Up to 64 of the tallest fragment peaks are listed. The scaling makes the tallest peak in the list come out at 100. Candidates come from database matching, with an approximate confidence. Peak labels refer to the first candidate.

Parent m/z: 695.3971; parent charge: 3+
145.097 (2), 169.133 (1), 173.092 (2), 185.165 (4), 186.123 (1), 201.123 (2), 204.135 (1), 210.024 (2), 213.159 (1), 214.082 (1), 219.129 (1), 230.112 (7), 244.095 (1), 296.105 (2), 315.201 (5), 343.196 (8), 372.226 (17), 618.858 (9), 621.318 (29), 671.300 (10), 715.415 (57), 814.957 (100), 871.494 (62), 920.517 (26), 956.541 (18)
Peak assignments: {"814.957": "y16++", "871.494": "y17++", "621.318": "y6", "920.517": "y9", "956.541": "y19++", "343.196": "b4", "230.112": "b3", "315.201": "a4", "185.165": "internal-IV-CO", "173.092": "b2", "201.123": "y2-NH3", "145.097": "a2", "213.159": "internal-IV"}
Proposed peptide: TAGLIGLGRDPLSIVSQTSAK 90%
Elemental formula: C90H158N26O30; Calculated mass: 2083.1637 Da; Bond coverage: 6 of 20; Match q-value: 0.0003; Order not shown by the fragments: T1-A2, G6-L12, S13-V15, S16-K21

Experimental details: The protease used was trypsin. MS used: Q Exactive.